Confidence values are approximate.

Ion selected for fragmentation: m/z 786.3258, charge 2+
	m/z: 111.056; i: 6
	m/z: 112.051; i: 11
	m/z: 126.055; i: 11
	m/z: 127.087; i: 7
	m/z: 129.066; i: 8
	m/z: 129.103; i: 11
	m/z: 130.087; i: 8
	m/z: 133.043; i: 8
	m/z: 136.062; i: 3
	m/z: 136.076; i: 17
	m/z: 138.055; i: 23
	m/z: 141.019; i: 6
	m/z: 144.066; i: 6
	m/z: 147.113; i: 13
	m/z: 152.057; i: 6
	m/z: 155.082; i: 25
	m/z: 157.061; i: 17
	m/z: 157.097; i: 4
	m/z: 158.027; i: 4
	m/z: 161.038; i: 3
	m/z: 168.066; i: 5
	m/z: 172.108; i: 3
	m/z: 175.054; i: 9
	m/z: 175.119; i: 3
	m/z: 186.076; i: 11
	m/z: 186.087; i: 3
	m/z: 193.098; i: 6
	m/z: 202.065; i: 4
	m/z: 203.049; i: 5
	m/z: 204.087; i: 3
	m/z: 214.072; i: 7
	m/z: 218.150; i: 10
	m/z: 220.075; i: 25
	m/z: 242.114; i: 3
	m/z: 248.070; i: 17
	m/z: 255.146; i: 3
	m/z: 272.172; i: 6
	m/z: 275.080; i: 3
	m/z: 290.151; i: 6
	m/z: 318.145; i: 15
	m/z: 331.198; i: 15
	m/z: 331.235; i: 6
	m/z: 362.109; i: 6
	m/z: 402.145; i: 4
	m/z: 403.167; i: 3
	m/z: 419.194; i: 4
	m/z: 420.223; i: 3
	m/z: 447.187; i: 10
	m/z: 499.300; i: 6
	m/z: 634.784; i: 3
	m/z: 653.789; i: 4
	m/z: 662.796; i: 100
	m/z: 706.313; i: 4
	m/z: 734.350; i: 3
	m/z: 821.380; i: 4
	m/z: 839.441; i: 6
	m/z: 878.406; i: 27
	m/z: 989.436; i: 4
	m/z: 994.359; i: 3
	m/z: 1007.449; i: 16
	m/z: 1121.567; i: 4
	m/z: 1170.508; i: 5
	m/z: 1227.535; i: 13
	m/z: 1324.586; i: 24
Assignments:
  147.113 y1 +K
  218.150 y2 +A
  331.235 y3 +L
  734.350 y6 +NC[Carbamidomethyl]E
  821.380 y7 +S
  878.406 y8 +G
  1007.449 y9 +E
  1170.508 y10 +Y
  1227.535 y11 +G
  1324.586 y12 +P
  662.796 y12++
  706.313 y13++ +S
  248.070 b2 +C[Carbamidomethyl]S
  402.145 b4 +PG
  129.103 y1-H2O
  130.087 y1-NH3
  989.436 y9-H2O
  653.789 y12-H2O++
  133.043 a1
  220.075 a2
  127.087 int. PG-CO
  155.082 int. PG
  242.114 int. SPG
  275.080 int. NC[Carbamidomethyl]
  318.145 int. PGY
  403.167 int. C[Carbamidomethyl]EL
  447.187 int. PGYE
  136.076 imm. Y
Possible identities: {"C[Carbamidomethyl]SPGYEGSNC[Carbamidomethyl]ELAK": 0.99}
Modifications: carbamidomethylation on C1 and carbamidomethylation on C10
Elemental formula: C63H98N18O25S2
Monoisotopic mass: 1570.6392 Da
Error: -1.4 ppm
Intensity explained: 63%
Backbone bonds with an ion: 11 of 13
Protein match: Vitamin K-dependent protein Z (PROZ, P22891)
Neutral mass: 1570.637 Da

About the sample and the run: Organism(s): Homo sapiens. The sample: material: urine; extract: strong anion exchange eluate, 0.8 M NaCl, chondroitinase ABC; method: Q Exactive, HCD. Fragmentation was done with HCD.